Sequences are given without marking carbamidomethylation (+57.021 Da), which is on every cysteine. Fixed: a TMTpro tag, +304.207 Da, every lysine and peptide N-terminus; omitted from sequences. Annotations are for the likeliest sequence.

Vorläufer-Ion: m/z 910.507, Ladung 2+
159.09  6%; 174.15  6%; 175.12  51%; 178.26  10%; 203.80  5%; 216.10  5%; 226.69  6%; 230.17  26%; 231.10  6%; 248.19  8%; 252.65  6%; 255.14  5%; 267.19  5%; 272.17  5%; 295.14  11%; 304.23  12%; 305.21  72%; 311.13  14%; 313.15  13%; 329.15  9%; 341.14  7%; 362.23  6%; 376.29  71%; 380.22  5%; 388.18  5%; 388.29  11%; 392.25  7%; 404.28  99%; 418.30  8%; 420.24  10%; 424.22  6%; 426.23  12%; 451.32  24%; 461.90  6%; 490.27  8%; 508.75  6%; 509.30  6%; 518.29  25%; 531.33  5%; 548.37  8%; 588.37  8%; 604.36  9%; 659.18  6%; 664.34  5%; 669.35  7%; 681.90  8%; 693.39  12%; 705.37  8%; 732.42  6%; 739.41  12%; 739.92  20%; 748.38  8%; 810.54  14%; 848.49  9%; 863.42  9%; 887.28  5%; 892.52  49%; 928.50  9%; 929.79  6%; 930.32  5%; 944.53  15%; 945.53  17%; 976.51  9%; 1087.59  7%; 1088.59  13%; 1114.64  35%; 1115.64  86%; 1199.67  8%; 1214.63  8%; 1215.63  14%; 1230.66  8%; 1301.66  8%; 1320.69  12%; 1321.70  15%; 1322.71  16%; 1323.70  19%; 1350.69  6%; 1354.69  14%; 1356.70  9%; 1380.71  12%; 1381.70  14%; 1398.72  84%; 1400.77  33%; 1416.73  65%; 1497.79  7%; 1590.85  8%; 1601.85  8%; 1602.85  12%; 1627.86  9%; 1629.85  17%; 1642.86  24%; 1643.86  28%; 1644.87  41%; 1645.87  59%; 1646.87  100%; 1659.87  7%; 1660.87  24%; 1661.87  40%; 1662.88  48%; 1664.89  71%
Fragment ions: 175.12 y1, 518.29 y4, 748.38 y6, 1088.59 y9, 1416.73 y12, 404.28 b1, 604.36 b3, 732.42 b4, 388.18 y3-17, 1398.72 y12-18, 376.29 a1, 311.13 internal-P[Oxidation]SQ-18, 329.15 internal-P[Oxidation]SQ, 669.35 internal-P[Oxidation]SQLLN, 305.21 whole tag
First choice: VP[Oxidation]SQLLNTELTER (confidence 45%)

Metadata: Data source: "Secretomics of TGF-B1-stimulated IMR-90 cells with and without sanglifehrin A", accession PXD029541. Origin (species): Homo sapiens. Conditioned medium (secretome) of IMR-90 fibroblasts; trypsin digestion, TMT labelling, pooling and fractionation; LC-MS/MS on an Orbitrap Fusion Lumos. The sample: strain: IMR-90; material: lung fibroblast culture supernatant (secretome); method: TMT multiplexed, Orbitrap Fusion Lumos; extract: tryptic peptides. Protein digestion was performed with trypsin.